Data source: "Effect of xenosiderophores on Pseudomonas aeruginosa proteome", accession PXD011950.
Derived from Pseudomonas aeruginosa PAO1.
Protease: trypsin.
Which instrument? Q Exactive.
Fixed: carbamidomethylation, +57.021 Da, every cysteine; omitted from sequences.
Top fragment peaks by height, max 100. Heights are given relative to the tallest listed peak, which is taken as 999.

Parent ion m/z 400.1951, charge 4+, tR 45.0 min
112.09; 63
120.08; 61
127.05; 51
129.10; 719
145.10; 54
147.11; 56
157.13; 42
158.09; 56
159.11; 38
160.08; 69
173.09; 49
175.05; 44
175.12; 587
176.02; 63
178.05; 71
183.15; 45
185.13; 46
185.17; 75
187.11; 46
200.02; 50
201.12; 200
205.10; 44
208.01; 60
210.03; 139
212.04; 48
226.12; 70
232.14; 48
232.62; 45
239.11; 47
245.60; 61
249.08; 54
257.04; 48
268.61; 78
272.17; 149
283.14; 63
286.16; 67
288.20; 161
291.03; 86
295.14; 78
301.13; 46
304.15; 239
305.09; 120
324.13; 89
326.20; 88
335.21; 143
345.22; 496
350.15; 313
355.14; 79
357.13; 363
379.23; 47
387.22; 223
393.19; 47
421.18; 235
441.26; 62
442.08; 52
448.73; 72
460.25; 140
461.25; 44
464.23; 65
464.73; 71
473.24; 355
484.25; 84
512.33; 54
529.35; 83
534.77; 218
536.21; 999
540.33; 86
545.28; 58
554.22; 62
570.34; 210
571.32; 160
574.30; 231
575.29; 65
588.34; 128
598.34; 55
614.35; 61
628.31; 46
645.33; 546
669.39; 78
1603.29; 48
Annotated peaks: 112.09 = imm R-NH3, 158.09 = y(1)-NH3, 175.12 = y(1), 239.11 = internal-TH, 268.61 = b(5)-H2O++, 288.20 = y(2), 324.13 = internal-HAD, 345.22 = y(3), 350.15 = b(3)-H2O, 387.22 = y(7)++, 421.18 = b(4)-H2O, 460.25 = y(4), 464.23 = y(9)-H2O++, 464.73 = y(9)-NH3++, 473.24 = y(9)++, 536.21 = b(5)-H2O, 554.22 = b(5), 574.30 = y(5), 628.31 = y(6)-NH3, 645.33 = y(6)
Proposed sequence: ETHADVGDKANDGLR (secure)
Mods: none | Monoisotopic mass: 1596.7492 Da | Precursor mass error: +1.3 ppm | Intensity explained: 46% | Bond coverage: 9 of 14 | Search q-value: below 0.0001 | Organism: Pseudomonas aeruginosa